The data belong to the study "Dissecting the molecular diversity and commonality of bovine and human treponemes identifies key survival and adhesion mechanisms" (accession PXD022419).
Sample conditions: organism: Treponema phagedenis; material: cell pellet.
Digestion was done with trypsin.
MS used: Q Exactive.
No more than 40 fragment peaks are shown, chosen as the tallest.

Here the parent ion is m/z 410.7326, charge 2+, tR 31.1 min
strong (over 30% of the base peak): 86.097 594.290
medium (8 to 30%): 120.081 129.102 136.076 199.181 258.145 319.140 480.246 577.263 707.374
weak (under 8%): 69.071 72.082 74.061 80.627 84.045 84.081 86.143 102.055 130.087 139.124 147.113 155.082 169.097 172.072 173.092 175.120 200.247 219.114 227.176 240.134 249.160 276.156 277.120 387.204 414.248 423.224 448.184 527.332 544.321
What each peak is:
m/z 147.113: y1 +K
m/z 276.156: y2 +E
m/z 423.224: y3 +F
m/z 480.246: y4 +G
m/z 594.290: y5 +N
m/z 707.374: y6 +I
m/z 227.176: b2 +II
m/z 129.102: y1-H2O
m/z 130.087: y1-NH3
m/z 258.145: y2-H2O
m/z 577.263: y5-NH3
m/z 199.181: a2
m/z 172.072: int(NG)
m/z 277.120: int(FE)
m/z 319.140: int(NGF)
m/z 448.184: int(NGFE)
m/z 84.045: imm E-H2O
m/z 84.081: imm K-NH3
m/z 86.097: imm L/I
m/z 102.055: imm E
m/z 120.081: imm F
Call: IINGFEK
Confidence: confident
Calculated monoisotopic mass: 819.4491 Da; Precursor mass error: +1.9 ppm; Cleavages seen: 6 of 6; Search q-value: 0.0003; Measured neutral mass: 819.451 Da; Order taken from the database: none